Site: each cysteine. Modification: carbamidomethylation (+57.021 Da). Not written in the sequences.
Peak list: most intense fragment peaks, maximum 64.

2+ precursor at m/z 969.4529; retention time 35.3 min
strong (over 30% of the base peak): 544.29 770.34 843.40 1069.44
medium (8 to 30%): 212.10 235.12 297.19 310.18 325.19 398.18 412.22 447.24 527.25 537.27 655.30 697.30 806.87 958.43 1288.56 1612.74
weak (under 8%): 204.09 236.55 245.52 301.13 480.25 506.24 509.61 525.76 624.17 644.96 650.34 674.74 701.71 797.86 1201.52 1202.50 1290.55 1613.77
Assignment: [Gln->pyro-Glu]-QTIPGGLSDQDPSDPHYK (prob. 99%)
PTMs: cyclisation to pyroglutamate on the N-terminus
Molecular formula: C84H124N22O31
Calculated mass: 1936.8803 Da
Precursor mass error: +5.7 ppm
Cleavages seen: 10 of 17
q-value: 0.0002
Protein: LOW QUALITY PROTEIN: uncharacterized protein LOC113519879 (LOC113519879, A0ABM3MZ11)
Taxon: Galleria mellonella
Interpreted peaks: y2+ at 310.18 | y3+ at 447.24 | y4+ at 544.29 | y7+ at 843.40 | y8+ at 958.43 | y10+ at 1201.52 | y11+ at 1288.56 | y15+ at 1612.74 | y15++ at 806.87 | b5+ at 480.25 | b6+ at 537.27 | y15-H2O++ at 797.86 | int. PGG at 212.10 | int. PH at 235.12 | int. HY at 301.13 | int. IPGG at 325.19 | int. PHY at 398.18 | int. PGGLS at 412.22 | int. PGGLSD at 527.25 | int. PSDPHY at 697.30

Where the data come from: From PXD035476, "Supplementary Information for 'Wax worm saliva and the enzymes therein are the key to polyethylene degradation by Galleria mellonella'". Taxonomy: Galleria mellonella. Saliva diluted in Tris-Cl/NaCl/DTT/glycerol buffer; tryptic peptides separated on Easy-nLC 1000 with PepMap C18 (15 cm), 60 min gradient; Q Exactive HF, data-dependent top-15 HCD, positive mode; Sequest/Proteome Discoverer search. Conditions of this sample: material: saliva; time: larva; medium: beeswax. For digestion, trypsin was used. Analysis was carried out on Q Exactive HF.